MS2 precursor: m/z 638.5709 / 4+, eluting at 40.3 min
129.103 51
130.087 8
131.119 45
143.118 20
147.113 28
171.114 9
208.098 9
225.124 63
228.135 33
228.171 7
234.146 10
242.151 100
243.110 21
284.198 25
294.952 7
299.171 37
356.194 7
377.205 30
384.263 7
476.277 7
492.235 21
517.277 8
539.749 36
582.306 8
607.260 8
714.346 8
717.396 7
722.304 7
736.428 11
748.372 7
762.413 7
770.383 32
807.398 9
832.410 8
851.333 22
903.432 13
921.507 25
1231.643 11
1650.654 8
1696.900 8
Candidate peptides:
#1 IQGIIAEYNKINDVKEDDDTEK via the M+1 peak, probability 85%
#2 something unlisted, probability 15%
PTMs: none; Chemical formula: C109H176N28O42; Calculated mass: 2549.2497 Da; Intensity explained: 67%; Protein: TBC1 domain family member 9 (TBC1D9, Q6ZT07); Position in protein: 119-140; Taxon: Homo sapiens; Measured neutral mass: 2550.254 Da (M+1 peak); Order not shown by the fragments: I1-Q2, I4-D13, V14-K15, E16-D17, T20-E21
Fragment assignments:
129.103 51 y1-H2O
130.087 8 y1-NH3
131.119 45 ?
143.118 20 internal GI-CO
147.113 28 y1
171.114 9 internal GI
208.098 9 ?
225.124 63 b2-NH3
228.135 33 internal IN
228.171 7 internal VK
234.146 10 ?
242.151 100 b2
243.110 21 ?
284.198 25 internal GII
294.952 7 ?
299.171 37 b3
356.194 7 ?
377.205 30 y3
384.263 7 ?
476.277 7 ?
492.235 21 y4
517.277 8 ?
539.749 36 y9++
582.306 8 ?
607.260 8 y5
714.346 8 ?
717.396 7 ?
722.304 7 ?
736.428 11 ?
748.372 7 ?
762.413 7 ?
770.383 32 y20+++
807.398 9 ?
832.410 8 ?
851.333 22 y7
903.432 13 ?
921.507 25 ?
1231.643 11 ?
1650.654 8 ?
1696.900 8 ?

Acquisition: The sample was prepared from Homo sapiens. The protein sample was treated with trypsin for digestion. Spectra were acquired by HCD fragmentation.